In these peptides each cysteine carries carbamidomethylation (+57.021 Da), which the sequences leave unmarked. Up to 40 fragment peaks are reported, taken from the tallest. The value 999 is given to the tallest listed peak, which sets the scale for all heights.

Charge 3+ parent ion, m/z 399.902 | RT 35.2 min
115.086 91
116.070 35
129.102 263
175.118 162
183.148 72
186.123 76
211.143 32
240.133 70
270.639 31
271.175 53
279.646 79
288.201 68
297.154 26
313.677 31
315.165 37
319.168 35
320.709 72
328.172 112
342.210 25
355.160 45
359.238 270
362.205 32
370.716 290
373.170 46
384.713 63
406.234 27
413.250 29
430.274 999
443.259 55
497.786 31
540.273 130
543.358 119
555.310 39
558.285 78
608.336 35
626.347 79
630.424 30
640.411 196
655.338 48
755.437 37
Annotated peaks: [(175.118, "y1 +R"), (288.201, "y2 +L"), (359.238, "y3 +A"), (430.274, "y4 +A"), (543.358, "y5 +L"), (640.411, "y6 +P"), (320.709, "y6++"), (755.437, "y7 +D"), (186.123, "b2 +GK"), (315.165, "b3 +E"), (443.259, "b4 +K"), (558.285, "b5 +D"), (279.646, "b5++"), (655.338, "b6 +P"), (328.172, "b6++"), (384.713, "b7++ +L"), (271.175, "y2-NH3"), (342.210, "y3-NH3"), (413.250, "y4-NH3"), (497.786, "y9-H2O++"), (297.154, "b3-H2O"), (540.273, "b5-H2O"), (270.639, "b5-H2O++"), (319.168, "b6-H2O++"), (183.148, "internal PL-CO"), (211.143, "internal PL"), (355.160, "internal EKD-H2O"), (373.170, "internal EKD")]
Candidate: GKEKDPLAALR
Probability correct: 0.99
Modified residues: none | Formula: C52H92N16O16 | Backbone bonds with an ion: 9 of 10 | From protein: E3 ubiquitin-protein ligase UBR4 (UBR4, Q5T4S7) | Residues: 433-443 | Taxon: Homo sapiens

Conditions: Sample source (organism): Homo sapiens. Protease used: trypsin. Note that fragmentation was by HCD.